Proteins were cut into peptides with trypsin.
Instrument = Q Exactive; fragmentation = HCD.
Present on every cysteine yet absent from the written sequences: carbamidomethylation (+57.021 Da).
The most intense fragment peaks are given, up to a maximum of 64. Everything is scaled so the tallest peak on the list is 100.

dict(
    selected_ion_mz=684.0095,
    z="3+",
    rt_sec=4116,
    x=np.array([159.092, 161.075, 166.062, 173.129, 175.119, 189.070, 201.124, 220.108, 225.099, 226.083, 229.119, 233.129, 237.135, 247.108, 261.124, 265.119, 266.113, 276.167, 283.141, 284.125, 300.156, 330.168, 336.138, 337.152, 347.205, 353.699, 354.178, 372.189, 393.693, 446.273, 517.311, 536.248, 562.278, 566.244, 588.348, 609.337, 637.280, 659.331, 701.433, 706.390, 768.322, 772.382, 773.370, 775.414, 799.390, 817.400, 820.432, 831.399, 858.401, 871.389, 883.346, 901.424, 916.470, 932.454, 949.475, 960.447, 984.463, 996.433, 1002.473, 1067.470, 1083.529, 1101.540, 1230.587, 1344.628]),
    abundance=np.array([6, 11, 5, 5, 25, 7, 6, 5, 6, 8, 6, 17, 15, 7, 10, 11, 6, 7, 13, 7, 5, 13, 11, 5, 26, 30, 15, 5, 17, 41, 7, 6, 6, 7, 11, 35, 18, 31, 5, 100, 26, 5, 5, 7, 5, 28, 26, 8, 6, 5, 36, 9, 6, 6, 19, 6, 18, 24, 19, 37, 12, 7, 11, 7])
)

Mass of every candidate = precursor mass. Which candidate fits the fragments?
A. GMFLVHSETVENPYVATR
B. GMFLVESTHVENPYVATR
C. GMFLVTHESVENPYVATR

Which one? A, GMFLVHSETVENPYVATR.

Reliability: near certain
Explained peaks: y1 = 175.119; y2 = 276.167; y3 = 347.205; y4 = 446.273; y5 = 609.337; y6 = 706.390; y6²⁺ = 353.699; y7 = 820.432; y8 = 949.475; b2 = 189.070; b3 = 336.138; b7 = 772.382; b8 = 901.424; b9 = 1002.473; b10 = 1101.540; b11 = 1230.587; b12 = 1344.628; y8-NH3 = 932.454; b9-H2O = 984.463; b10-H2O = 1083.529; a2 = 161.075; TV-CO internal = 173.129; TV internal = 201.124; HS internal = 225.099; VE internal = 229.119; PY-CO internal = 233.129; VH internal = 237.135; PY internal = 261.124; ETV internal = 330.168